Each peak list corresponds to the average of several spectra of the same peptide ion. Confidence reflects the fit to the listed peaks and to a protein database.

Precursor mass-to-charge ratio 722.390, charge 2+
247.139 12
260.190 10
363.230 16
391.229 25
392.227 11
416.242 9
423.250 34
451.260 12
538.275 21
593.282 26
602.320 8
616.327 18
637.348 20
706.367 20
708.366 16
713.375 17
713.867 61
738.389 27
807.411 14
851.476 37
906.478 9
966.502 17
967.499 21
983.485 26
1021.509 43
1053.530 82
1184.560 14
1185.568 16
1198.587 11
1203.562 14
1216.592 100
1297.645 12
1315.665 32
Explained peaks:
260.190,y2+
423.250,y3+
538.275,y4+
637.348,y5+
738.389,y6+
851.476,y7+
966.502,y8+
1053.530,y9+
1216.592,y10+
1315.665,y11+
391.229,b3+
593.282,b5+
706.367,b6+
807.411,b7+
906.478,b8+
1021.509,b9+
1184.560,b10+
1297.645,b11+
1198.587,y10-H2O+
363.230,a3+
713.375,parent-H2O++
713.867,parent-NH3++
392.227,b3+ isotope
967.499,y8+ isotope
1185.568,b10+ isotope
Rank 1: KVYSDLTVDYLK
Conf.: high
Share of listed intensity explained: 86%
Bonds covered: 11 of 11
Order taken from the database: none

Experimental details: The sample was prepared from Zea mays. Precursor fragmentation: CID.